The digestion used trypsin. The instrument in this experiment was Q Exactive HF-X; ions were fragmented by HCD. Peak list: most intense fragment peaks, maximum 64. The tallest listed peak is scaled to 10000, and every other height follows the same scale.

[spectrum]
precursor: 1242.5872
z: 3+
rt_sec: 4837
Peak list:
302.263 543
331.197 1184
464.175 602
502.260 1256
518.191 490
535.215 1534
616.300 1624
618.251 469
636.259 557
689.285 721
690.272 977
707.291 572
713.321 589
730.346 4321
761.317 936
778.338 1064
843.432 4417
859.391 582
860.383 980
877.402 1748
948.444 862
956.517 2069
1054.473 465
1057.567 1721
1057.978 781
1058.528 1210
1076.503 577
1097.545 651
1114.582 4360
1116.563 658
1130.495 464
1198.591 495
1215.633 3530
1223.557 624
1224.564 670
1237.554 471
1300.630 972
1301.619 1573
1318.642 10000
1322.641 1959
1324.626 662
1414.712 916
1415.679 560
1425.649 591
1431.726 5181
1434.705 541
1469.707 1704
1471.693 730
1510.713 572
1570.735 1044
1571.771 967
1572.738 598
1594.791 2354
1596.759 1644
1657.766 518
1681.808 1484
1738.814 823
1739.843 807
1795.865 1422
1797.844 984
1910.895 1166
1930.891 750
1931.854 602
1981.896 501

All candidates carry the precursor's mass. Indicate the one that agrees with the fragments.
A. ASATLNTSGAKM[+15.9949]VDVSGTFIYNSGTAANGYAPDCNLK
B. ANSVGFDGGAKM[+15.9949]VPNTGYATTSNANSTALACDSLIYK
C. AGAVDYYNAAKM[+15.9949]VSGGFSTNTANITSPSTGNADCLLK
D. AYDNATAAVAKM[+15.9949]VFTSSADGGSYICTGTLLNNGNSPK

Answer: D

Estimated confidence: 99%
Peak identities: y3 331.197, b4 464.175, y5 502.260, b5-NH3 518.191, b5 535.215, y6 616.300, b6-H2O 618.251, b6 636.259, b7-H2O 689.285, b7-NH3 690.272, b7 707.291, y7-NH3 713.321, y7 730.346, b8-NH3 761.317, b8 778.338, y8 843.432, b9-H2O 859.391, b9-NH3 860.383, b9 877.402, b10 948.444, y9 956.517, y10 1057.567, b22-NH3²⁺ 1057.978, b11-H2O 1058.528, y11-NH3 1097.545, y11 1114.582, y12-NH3 1198.591, y12 1215.633, b12 1223.557, b12 M+1 1224.564, y13-H2O 1300.630, y13-NH3 1301.619, y13 1318.642, b13 1322.641, y14-NH3 1414.712, y14 1431.726, b14 1469.707, b15 1570.735, y15 1594.791, b16 1657.766, y16 1681.808, y17 1738.814, y18 1795.865, b18-H2O 1797.844, y19 1910.895, b19 1930.891, y20 1981.896